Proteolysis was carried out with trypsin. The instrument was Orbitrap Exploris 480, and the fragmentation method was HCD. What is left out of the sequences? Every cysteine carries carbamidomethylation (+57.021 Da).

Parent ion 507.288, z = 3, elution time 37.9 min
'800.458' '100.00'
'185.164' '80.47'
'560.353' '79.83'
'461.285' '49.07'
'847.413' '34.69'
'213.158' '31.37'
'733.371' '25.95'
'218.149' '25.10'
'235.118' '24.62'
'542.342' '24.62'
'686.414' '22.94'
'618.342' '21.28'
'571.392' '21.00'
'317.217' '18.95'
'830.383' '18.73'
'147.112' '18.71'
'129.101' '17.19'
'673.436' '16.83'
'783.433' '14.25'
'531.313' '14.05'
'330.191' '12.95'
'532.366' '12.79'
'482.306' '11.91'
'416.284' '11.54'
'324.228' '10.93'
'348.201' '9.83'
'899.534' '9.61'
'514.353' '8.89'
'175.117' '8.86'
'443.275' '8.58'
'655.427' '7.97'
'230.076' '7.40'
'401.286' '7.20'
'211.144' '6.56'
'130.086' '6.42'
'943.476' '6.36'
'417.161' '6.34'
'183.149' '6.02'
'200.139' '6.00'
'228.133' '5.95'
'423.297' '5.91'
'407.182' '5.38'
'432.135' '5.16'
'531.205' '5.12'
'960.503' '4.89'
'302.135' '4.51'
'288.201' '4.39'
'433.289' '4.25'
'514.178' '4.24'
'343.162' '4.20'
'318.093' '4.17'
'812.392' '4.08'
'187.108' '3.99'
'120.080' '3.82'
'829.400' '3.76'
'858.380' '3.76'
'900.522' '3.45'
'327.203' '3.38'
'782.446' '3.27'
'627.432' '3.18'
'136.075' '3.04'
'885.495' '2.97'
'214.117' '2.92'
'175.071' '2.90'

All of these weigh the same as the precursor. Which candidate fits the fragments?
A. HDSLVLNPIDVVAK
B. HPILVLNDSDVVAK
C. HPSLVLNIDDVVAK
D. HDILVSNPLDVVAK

Option B.

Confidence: high
What each peak is:
129.101 → y1-H2O
130.086 → y1-NH3
147.112 → y1
183.149 → PI-CO internal
185.164 → LV-CO internal
200.139 → y2-H2O
211.144 → PI internal
213.158 → LV internal
218.149 → y2
228.133 → LN internal
230.076 → ND internal
235.118 → b2
302.135 → SDV internal
317.217 → y3
318.093 → DSD internal
324.228 → PIL internal
327.203 → VLN internal
330.191 → b3-H2O
343.162 → LND internal
348.201 → b3
416.284 → y4
417.161 → DSDV internal
423.297 → PILV internal
432.135 → NDSD internal
433.289 → a4
443.275 → b4-H2O
461.285 → b4
531.313 → y5
542.342 → b5-H2O
560.353 → b5
618.342 → y6
655.427 → b6-H2O
673.436 → b6
733.371 → y7
829.400 → y8-H2O
830.383 → y8-NH3
847.413 → y8
943.476 → y9-NH3
960.503 → y9